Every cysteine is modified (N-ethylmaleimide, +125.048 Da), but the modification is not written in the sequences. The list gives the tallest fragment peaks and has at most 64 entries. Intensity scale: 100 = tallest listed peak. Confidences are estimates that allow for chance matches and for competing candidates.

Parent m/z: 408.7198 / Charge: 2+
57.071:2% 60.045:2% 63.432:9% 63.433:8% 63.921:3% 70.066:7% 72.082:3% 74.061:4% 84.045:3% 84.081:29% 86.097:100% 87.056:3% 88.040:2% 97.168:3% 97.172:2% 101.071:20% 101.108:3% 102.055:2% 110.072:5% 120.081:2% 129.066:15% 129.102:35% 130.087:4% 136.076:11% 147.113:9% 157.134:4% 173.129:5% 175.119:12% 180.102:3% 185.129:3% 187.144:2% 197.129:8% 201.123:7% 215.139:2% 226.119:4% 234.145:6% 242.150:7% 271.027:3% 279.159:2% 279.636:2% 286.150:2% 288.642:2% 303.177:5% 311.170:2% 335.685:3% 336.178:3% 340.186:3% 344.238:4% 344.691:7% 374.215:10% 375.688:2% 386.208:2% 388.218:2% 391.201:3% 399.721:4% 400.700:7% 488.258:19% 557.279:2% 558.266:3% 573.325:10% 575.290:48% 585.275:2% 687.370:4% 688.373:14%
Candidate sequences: {"GALSNAQR": "99%"}
Elemental formula: C32H57N13O12
Calculated monoisotopic mass: 815.4250 Da
Bonds covered: 6 of 7
Source protein: LD23810p (CG9346, Q7K0X5)
Explained peaks: immonium S (60.045) | immonium Q-NH3 (84.045) | immonium L/I (86.097) | immonium N (87.056) | a2 (101.071) | b2 (129.066) | int. AL-CO (157.134) | int. LS-CO (173.129) | y1 (175.119) | int. AL (185.129) | int. LS (201.123) | b3 (242.150) | y5-NH3^2 (279.636) | y2-NH3 (286.150) | y2 (303.177) | b4-H2O (311.170) | y6-H2O^2 (335.685) | y6-NH3^2 (336.178) | y6^2 (344.691) | y3 (374.215) | y4 (488.258) | y5-H2O (557.279) | y5-NH3 (558.266) | y5 (575.290) | y6 (688.373)

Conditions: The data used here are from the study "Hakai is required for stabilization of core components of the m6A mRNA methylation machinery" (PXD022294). The biological material was derived from Drosophila melanogaster. Sample conditions: strain: S2R+; material: cells; genotype: control knockdown (lacZ dsRNA). For digestion, trypsin was used. MS2 spectra: HCD, acquired on Q Exactive Plus.